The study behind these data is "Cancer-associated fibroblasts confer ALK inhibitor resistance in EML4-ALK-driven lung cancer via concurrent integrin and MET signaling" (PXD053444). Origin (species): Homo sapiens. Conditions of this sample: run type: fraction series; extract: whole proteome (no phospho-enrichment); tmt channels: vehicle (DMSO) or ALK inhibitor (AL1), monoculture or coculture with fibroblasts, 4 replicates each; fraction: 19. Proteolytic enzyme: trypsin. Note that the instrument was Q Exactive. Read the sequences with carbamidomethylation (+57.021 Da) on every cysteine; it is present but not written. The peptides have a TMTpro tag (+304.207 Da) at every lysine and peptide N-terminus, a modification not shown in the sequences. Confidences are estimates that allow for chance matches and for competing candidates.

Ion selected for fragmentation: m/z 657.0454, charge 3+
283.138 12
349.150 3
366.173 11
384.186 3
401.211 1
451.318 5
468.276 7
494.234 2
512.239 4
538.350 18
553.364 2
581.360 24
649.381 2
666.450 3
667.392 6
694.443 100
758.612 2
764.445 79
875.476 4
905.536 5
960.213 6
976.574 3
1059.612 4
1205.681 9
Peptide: YLIPNATQPESK, almost certain, 99%
Modified residues: only the fixed ones
Mass error: -1.7 ppm
Bonds covered: 9 of 11
Observed mass: 1968.114 Da
Fragment assignments:
| m/z | ion |
|---|---|
| 283.138 | int. PNA |
| 384.186 | int. PNAT |
| 451.318 | y1 |
| 468.276 | b1 |
| 538.350 | y2 |
| 553.364 | a2 |
| 581.360 | b2 |
| 649.381 | y3-H2O |
| 666.450 | a3 |
| 667.392 | y3 |
| 694.443 | b3 |
| 764.445 | y4 |
| 875.476 | y5-NH3 |
| 905.536 | b5 |
| 976.574 | b6 |
| 1059.612 | b7-H2O |
| 1205.681 | b8 |